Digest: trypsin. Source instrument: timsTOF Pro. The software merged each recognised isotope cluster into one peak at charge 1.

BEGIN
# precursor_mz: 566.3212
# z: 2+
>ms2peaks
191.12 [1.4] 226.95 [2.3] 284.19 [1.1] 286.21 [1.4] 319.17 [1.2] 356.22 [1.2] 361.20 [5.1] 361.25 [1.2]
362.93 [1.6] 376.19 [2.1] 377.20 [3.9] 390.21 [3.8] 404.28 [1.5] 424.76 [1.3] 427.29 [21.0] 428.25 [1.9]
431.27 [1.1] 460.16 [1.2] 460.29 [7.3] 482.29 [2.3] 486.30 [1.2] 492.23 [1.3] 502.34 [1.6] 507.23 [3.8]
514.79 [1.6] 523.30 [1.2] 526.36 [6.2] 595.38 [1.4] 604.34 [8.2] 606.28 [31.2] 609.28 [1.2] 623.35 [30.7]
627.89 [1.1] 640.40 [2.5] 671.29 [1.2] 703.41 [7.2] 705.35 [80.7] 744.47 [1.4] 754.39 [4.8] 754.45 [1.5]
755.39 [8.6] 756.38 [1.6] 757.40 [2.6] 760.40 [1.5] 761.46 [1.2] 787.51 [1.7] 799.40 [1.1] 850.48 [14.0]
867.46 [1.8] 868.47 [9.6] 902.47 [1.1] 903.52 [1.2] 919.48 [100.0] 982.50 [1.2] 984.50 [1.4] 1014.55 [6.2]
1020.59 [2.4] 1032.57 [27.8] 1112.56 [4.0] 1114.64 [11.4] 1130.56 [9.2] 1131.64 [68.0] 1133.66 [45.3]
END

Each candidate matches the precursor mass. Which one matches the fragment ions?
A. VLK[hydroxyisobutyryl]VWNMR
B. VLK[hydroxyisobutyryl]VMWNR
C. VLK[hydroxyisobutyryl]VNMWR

Candidate C. The matched b and y ions number 6 for A, 6 for B and 8 for C.

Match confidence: fairly high
Labelled peaks:
* 361.20 = y2
* 427.29 = b3
* 428.25 = internal K[hydroxyisobutyryl]VN
* 526.36 = b4
* 606.28 = y4
* 640.40 = b5
* 705.35 = y5
* 919.48 = y6
* 1032.57 = y7
* 1131.64 = precursor